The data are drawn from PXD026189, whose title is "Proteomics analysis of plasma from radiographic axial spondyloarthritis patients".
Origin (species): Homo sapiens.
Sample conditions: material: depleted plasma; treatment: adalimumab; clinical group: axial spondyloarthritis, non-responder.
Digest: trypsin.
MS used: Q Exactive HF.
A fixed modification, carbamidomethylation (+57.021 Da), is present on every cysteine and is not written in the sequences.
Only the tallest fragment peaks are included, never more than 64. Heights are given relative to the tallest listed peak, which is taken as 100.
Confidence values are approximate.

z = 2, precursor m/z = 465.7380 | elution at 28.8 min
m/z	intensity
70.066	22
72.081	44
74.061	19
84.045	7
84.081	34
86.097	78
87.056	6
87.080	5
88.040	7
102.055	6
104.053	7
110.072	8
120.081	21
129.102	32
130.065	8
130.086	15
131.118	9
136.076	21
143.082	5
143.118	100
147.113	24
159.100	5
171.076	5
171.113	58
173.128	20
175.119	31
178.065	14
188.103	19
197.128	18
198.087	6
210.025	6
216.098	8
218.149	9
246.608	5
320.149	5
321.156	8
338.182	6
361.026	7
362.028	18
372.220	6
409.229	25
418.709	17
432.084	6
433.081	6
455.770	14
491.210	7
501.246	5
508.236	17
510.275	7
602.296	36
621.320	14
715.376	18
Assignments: 86.097 [imm(L/I)]; 602.296 [y4]; 175.119 [y1]; 136.076 [imm(Y)]; 74.061 [imm(T)]; 188.103 [a2]; 715.376 [y5]; 321.156 [y2-NH3]; 216.098 [b2]; 198.087 [b2-H2O]; 338.182 [y2]; 87.056 [a1]; 501.246 [y3]
Top hit: NTLTYYR (0.99)
Modified residues: none
Theoretical neutral mass: 929.4607 Da
Intensity explained: 29%
Backbone bonds with an ion: 5 of 6
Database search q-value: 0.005
Protein: Complement component C9 (C9, P02748)
Protein positions: 188-194
Organism: Homo sapiens
Observed mass: 929.461 Da
Termini: one end was not made by the enzyme
Residues the ladder does not order: N1-T2